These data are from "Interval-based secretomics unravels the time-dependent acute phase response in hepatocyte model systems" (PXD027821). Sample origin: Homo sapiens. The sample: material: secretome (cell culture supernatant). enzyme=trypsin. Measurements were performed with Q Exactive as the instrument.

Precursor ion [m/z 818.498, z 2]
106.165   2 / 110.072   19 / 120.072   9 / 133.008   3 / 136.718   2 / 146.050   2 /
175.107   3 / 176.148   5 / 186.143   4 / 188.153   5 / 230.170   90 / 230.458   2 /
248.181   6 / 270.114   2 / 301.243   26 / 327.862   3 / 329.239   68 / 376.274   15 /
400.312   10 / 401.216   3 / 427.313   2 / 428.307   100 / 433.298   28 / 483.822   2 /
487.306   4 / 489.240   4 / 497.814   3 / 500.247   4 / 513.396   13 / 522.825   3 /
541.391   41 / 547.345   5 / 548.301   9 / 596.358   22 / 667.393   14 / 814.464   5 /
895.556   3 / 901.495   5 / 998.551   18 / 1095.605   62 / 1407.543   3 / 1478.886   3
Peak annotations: 376.274 -> y1+ +K(+229.16), 433.298 -> y2+ +G, 596.358 -> y3+ +Y, 667.393 -> y4+ +A, 814.464 -> y5+ +F, 901.495 -> y6+ +S, 998.551 -> y7+ +P, 1095.605 -> y8+ +P, 548.301 -> y8++, 329.239 -> b1+ +(+229.16)-V, 428.307 -> b2+ +V, 541.391 -> b3+ +I, 301.243 -> a1+, 400.312 -> a2+, 513.396 -> a3+, 500.247 -> internal PPSFA, 230.170 -> tag ion
Putative peptide: (+229.16)-VVIPPSFAYGK(+229.16) (almost certain)
Theoretical neutral mass: 1634.9802 Da; Bonds covered: 10 of 10; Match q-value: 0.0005; Protein match: Peptidyl-prolyl cis-trans isomerase FKBP7 (FKBP7, Q9Y680); Organism: Homo sapiens